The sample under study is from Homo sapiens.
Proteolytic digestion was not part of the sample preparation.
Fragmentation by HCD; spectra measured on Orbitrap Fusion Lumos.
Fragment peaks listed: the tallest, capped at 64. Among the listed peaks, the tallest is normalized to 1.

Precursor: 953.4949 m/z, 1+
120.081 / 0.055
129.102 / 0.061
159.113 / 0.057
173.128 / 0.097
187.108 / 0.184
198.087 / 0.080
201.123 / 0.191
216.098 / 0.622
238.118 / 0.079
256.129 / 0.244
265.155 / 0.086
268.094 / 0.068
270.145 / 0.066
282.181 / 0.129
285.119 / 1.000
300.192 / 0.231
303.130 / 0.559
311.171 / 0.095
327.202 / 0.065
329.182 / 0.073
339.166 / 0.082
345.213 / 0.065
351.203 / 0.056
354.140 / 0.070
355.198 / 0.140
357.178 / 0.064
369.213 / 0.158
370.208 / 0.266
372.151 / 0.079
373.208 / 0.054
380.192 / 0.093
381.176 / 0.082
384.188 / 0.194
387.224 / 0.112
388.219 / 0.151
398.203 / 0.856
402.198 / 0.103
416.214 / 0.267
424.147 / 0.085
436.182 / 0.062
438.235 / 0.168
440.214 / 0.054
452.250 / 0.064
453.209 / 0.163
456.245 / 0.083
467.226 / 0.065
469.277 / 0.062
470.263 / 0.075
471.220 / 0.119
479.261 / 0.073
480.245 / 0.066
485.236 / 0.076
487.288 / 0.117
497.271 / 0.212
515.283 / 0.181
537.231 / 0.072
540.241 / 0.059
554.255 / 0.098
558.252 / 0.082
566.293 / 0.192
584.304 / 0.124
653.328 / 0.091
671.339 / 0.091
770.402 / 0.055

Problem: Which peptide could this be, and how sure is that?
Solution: SQSIVSSVF - secure

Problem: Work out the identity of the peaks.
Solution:
y2 265.155
b2 216.098
b3 303.130
b4 416.214
b5 515.283
b4-H2O 398.203
b5-H2O 497.271
b6-H2O 584.304
b7-H2O 671.339
b8-H2O 770.402
a4 388.219
a5 487.288
int. SIV-H2O 282.181
int. SIV 300.192
int. QSI-H2O 311.171
int. QSI 329.182
int. VSSV 373.208
int. SIVS 387.224
immonium F 120.081

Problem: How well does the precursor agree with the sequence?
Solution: Error +1.1 ppm vs. calculated m/z 953.4938.

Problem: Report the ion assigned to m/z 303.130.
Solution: Peak at m/z 303.130, assigned b3: the first 3 residues (SQS), charge 1+.

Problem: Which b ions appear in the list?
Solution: b2, b3, b4 and b5.

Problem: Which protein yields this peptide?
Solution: Ras-associated and pleckstrin homology domains-containing protein 1 (RAPH1, Q70E73), residues 569 to 577.